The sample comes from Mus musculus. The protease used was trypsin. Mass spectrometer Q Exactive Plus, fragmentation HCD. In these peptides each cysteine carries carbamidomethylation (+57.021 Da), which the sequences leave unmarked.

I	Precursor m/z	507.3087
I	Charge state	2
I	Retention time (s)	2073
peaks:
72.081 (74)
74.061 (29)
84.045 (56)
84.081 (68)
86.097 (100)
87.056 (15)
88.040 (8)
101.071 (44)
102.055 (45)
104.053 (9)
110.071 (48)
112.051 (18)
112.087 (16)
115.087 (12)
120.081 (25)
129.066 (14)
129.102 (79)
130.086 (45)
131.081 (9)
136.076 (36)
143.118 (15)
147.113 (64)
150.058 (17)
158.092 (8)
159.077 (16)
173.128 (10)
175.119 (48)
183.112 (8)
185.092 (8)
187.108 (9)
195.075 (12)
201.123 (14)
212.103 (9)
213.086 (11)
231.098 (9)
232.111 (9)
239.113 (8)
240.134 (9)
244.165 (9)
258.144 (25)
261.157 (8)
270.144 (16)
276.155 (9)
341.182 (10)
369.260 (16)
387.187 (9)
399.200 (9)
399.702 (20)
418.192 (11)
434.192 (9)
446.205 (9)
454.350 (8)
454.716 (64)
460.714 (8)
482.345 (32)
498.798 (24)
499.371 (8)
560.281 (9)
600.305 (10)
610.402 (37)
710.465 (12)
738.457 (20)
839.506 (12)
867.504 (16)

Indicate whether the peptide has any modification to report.
No, none to report.

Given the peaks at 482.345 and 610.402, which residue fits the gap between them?
The residue matching the gap of 128.057 is glutamine (Q), residue mass 128.059.

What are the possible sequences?
RVLLQQEK
Posterior probability: 0.99

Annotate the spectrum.
72.081,immonium V
84.045,immonium E-H2O
84.081,immonium K-NH3
86.097,immonium L/I
101.071,immonium Q
102.055,immonium E
112.087,immonium R-NH3
129.102,y1-H2O
130.086,y1-NH3
147.113,y1
258.144,y2-H2O
276.155,y2
369.260,b3
387.187,y3-NH3
454.350,a4
482.345,b4
498.798,p-NH3(2+)
610.402,b5
710.465,a6
738.457,b6
839.506,a7
867.504,b7

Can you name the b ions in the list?
b3, b4, b5, b6 and b7.

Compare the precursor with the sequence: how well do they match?
Calc. m/z 507.3087, error -0.1 ppm.

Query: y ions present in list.
y1 and y2.